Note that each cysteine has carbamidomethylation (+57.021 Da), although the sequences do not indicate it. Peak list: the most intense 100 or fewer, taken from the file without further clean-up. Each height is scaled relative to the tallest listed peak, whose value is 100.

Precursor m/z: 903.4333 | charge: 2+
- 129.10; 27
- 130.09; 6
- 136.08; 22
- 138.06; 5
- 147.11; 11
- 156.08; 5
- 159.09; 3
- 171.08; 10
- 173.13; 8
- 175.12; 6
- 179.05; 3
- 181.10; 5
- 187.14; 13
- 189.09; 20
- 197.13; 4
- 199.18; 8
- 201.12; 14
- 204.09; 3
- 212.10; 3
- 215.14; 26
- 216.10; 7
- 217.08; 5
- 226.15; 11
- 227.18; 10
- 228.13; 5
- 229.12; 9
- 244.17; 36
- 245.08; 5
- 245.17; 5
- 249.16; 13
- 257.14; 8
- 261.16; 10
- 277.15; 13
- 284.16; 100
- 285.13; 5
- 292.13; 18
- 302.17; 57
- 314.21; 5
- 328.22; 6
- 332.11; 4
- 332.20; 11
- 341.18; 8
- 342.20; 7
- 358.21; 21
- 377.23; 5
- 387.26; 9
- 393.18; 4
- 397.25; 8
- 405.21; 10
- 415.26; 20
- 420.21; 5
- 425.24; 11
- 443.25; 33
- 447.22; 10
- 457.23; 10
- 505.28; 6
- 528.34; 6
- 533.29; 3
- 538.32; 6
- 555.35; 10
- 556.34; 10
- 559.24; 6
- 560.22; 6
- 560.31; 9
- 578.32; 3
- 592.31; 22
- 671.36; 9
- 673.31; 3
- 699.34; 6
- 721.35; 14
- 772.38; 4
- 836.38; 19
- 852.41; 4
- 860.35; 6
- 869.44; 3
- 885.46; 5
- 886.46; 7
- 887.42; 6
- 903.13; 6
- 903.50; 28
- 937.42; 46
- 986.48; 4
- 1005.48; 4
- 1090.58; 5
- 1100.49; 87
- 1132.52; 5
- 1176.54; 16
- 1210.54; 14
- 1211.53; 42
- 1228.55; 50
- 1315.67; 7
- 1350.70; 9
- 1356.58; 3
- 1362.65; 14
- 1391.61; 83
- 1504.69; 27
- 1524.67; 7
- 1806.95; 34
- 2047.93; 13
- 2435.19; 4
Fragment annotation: 129.10 -> y1-18, 130.09 -> y1-17, 136.08 -> Imm-Y, 147.11 -> y1, 171.08 -> b2-18, 173.13 -> internal SI-28, 189.09 -> b2, 199.18 -> internal IL-28, 201.12 -> internal SI, 212.10 -> internal NP, 217.08 -> internal TD, 226.15 -> y2-18, 227.18 -> internal IL, 244.17 -> y2, 245.08 -> internal DE, 245.17 -> y2 13C, 249.16 -> internal LY-28, 277.15 -> internal LY, 284.16 -> b3-18, 292.13 -> internal YQ, 302.17 -> b3, 314.21 -> internal SIL, 332.11 -> internal DES, 341.18 -> y3-17, 358.21 -> y3, 387.26 -> a4, 397.25 -> b4-18, 405.21 -> internal LYQ, 415.26 -> b4, 505.28 -> y4, 560.31 -> b5-18, 578.32 -> b5, 592.31 -> y5, 721.35 -> y6, 836.38 -> y7, 852.41 -> b7-17, 869.44 -> b7, 937.42 -> y8, 1100.49 -> y9, 1210.54 -> y10-18, 1211.53 -> y10-17, 1228.55 -> y10, 1391.61 -> y11, 1504.69 -> y12
Ranked matches: {"TSILYQYTDESFNPK": "almost certain"}
Error: +0.1 ppm | Bonds covered: 13 of 14 | Observed mass: 1804.852 Da | Residues the ladder does not order: T1-S2

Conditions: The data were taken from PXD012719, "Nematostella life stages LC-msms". Sampled organism(s): Nematostella vectensis. Proteins were proteolysed with trypsin. Instrument | Q Exactive. These are deconvoluted peaks, so an ion of higher charge, the precursor included, can appear at its 1+ m/z.